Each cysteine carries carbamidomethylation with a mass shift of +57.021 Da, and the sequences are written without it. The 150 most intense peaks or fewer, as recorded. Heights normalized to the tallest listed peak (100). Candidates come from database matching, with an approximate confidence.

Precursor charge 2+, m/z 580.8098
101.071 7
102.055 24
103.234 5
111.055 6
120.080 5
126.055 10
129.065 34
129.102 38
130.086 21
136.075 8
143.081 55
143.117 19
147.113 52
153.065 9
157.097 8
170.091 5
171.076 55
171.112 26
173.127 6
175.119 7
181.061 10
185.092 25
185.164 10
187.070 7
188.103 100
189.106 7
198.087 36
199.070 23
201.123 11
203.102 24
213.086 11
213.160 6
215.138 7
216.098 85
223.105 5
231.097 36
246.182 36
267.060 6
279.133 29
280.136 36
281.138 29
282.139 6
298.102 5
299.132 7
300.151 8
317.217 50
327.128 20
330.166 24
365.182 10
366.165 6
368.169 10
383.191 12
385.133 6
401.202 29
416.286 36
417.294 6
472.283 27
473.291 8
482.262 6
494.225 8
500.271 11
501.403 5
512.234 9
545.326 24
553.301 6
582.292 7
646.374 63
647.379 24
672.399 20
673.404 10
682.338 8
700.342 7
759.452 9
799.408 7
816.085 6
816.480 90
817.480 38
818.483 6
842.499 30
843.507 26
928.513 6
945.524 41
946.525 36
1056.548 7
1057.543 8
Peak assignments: 147.11 y(1), 246.18 y(2), 317.22 y(3), 416.29 y(4), 545.33 y(5), 646.37 y(6), 759.45 y(7), 816.48 y(8), 945.52 y(9), 216.10 b(2), 129.10 y(1)-18, 130.09 y(1)-17, 198.09 b(2)-18, 199.07 b(2)-17, 327.13 b(3)-18, 385.13 b(4)-17, 188.10 a(2), 143.12 internal GL-28, 171.11 internal GL, 187.07 internal EG, 203.10 internal TE-28, 213.09 internal TE-18, 215.14 internal LT, 231.10 internal TE, 330.17 internal TEV, 401.20 internal TEGL, 102.06 imm. E, 189.11 a(2) iso1, 647.38 y(6) iso1, 817.48 y(8) iso1, 818.48 y(8) iso2, 946.53 y(9) iso1
Call: NTEGLTEVAVK - 0.99
Modified residues: none | Formula: C49H85N13O19 | Calculated monoisotopic mass: 1159.6085 Da | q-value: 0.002 | Neutral mass: 1159.605 Da

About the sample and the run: enzyme=trypsin. The experiment used Q Exactive as its mass spectrometer.